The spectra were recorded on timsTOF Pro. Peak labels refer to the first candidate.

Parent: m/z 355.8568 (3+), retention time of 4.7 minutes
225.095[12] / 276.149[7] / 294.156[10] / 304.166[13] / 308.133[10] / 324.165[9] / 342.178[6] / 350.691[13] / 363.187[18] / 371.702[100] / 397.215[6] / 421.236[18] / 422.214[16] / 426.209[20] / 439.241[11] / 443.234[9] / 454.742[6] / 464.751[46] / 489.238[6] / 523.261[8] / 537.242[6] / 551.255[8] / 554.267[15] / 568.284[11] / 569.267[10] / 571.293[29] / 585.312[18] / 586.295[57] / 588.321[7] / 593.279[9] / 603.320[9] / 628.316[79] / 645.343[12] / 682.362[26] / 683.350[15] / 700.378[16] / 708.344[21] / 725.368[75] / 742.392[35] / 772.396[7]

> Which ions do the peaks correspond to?
304.166 y2 +ER; 588.321 y4 +QR; 645.343 y5 +G; 742.392 y6 +P; 371.702 y6++; 421.236 y7++ +V; 464.751 y8++ +S; 225.095 b2 +HS; 324.165 b3 +V; 443.234 y3-NH3; 571.293 y4-NH3; 628.316 y5-NH3; 725.368 y6-NH3; 363.187 y6-NH3++; 439.241 PGQR internal; 568.284 PGQRE internal

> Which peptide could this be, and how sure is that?
HSVPGQRER - high

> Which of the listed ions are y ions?
y2, y4, y5, y6, y7 and y8.

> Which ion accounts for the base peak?
The signal at m/z 371.702 is annotated y6++: the last 6 residues (PGQRER), charge 2+.